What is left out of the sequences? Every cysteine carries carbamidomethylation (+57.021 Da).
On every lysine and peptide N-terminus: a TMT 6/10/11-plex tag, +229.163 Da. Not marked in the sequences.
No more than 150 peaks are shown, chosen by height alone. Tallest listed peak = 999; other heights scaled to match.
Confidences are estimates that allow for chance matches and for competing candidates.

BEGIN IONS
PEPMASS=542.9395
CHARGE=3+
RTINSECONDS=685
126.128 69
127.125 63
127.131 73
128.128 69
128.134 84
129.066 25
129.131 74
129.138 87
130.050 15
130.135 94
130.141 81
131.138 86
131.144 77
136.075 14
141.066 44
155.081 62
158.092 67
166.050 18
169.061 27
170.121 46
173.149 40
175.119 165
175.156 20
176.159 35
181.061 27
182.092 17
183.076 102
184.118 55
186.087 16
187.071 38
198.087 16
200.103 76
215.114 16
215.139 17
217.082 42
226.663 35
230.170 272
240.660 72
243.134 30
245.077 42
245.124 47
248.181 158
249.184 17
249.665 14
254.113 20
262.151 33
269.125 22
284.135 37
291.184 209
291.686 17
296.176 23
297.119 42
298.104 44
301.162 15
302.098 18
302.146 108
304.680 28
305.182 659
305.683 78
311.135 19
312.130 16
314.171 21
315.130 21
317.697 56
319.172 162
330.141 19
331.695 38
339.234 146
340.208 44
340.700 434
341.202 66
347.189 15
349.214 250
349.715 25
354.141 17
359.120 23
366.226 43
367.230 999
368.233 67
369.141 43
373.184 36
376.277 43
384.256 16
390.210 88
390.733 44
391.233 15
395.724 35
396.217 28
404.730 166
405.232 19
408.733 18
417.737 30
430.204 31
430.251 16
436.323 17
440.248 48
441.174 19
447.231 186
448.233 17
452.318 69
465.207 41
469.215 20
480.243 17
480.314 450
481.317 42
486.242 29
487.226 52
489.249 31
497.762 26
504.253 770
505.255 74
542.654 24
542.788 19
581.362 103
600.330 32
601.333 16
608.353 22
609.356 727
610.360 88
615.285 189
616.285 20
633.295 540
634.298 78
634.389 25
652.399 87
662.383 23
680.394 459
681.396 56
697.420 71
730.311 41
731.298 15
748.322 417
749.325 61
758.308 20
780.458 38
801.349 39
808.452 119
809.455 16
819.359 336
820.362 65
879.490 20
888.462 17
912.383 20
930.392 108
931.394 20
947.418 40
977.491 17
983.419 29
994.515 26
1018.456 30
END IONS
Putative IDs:
1. HLEAQADEGGAGSR - 0.99
Modified residues: only the fixed ones | Molecular formula: C63[13C]4H108N21[15N]O25 | Precursor error: +0.4 ppm | Intensity explained: 83% | Precursor neutral mass: 1625.797 Da
Matched peaks:
ion	m/z
b1	367.230
y6	504.253
b3	609.356
b3++	305.182
y7	633.295
b4	680.394
b2	480.314
b4++	340.700
y8	748.322
y9	819.359
intact tag	230.170
y7-H2O	615.285
y5	447.231
b5++	404.730
y1	175.119
y3	319.172
a1	339.234
b5	808.452
y3-NH3	302.146
y10-NH3	930.392
a3	581.362
reporter ion	130.135
y4	390.210
b3 isotope	610.360
reporter ion	129.138
a4	652.399
reporter ion	131.138
reporter ion	128.134
reporter ion	130.141
y7 isotope	634.298
b3++ isotope	305.683
reporter ion	131.144
internal AQ	200.103
y6 isotope	505.255
reporter ion	129.131
reporter ion	127.131
b2++	240.660
reporter ion	126.128
reporter ion	128.128
a2	452.318
y1-NH3	158.092
b1 isotope	368.233
b4++ isotope	341.202
y9 isotope	820.362
reporter ion	127.125
y8 isotope	749.325
b4 isotope	681.396
b1++	184.118
y6-NH3	487.226
b6++	440.248
y2-NH3	245.124
internal DE	245.077
internal DE-CO	217.082
b2 isotope	481.317
y8-H2O	730.311
y10-H2O++	465.207
y10	947.418
y9-H2O	801.349
b4-H2O++	331.695
a5	780.458
internal AD	187.071
y4-NH3	373.184
b5-H2O++	395.724
y2	262.151
b7-NH3++	489.249
y5-NH3	430.204
internal LE	243.134
y11	1018.456
y6-H2O	486.242
b5-NH3++	396.217
b7	994.515
b7++	497.762
internal GA	129.066
internal DEGG	359.120
b3-H2O++	296.176
b4-H2O	662.383
internal LEA	314.171
internal QAD	315.130
y10-NH3 isotope	931.394
b6	879.490
y7-H2O isotope	616.285
b5++ isotope	405.232
internal DEG	302.098
y5 isotope	448.233
b7-NH3	977.491
internal LE-CO	215.139
b5 isotope	809.455
y5-H2O++	215.114
internal GGA	186.087
y8-NH3	731.298
y3-H2O	301.162

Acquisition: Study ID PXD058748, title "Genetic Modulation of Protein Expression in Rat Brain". The sample was obtained from Rattus norvegicus. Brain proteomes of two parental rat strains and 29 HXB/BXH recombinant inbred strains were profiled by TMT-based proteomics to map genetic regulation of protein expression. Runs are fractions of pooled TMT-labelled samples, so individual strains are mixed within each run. Protease used: trypsin. MS instrument: Orbitrap Fusion | fragmentation: HCD.